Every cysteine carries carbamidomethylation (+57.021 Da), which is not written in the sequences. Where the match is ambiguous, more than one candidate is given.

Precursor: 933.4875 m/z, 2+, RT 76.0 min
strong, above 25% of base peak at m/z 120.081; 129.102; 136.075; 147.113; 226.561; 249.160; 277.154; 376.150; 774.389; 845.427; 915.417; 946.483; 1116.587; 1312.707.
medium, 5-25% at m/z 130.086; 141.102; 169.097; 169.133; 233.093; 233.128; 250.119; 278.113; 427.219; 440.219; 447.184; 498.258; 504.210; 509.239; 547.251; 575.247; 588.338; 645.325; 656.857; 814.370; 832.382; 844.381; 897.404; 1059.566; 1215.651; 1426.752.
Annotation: 136.075 [imm. Y], 1312.707 [y13], 249.160 [a2], 1116.587 [y11], 277.154 [b2], 946.483 [y9], 129.102 [y1-H2O], 845.427 [y8], 147.113 [y1], 278.113 [int(YN)], 656.857 [y13^2], 1059.566 [y10], 1426.752 [y14], 1215.651 [y12], 130.086 [y1-NH3], 440.219 [b3], 250.119 [int(YN-CO)], 588.338 [y5]
Peptide: YIYNPVGLTAGEAEQLK, probability 0.99
Modified residues: none; Formula: C85H132N20O27; Calculated mass: 1864.9571 Da; Intensity explained: 61%; Bond coverage: 10 of 16; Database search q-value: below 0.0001; Protein: ABC-type dipeptide transport system, periplasmic component (Ferpe_1462, H9UDD8); Residues: 290-306; Species: Fervidobacterium pennivorans; Precursor neutral mass: 1864.960 Da; Termini: one end was not made by the enzyme

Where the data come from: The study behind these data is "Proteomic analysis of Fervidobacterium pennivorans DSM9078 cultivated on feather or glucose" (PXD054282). Species: Fervidobacterium pennivorans DSM 9078. Protease used: trypsin. Mass spectrometer: Orbitrap Exploris 480.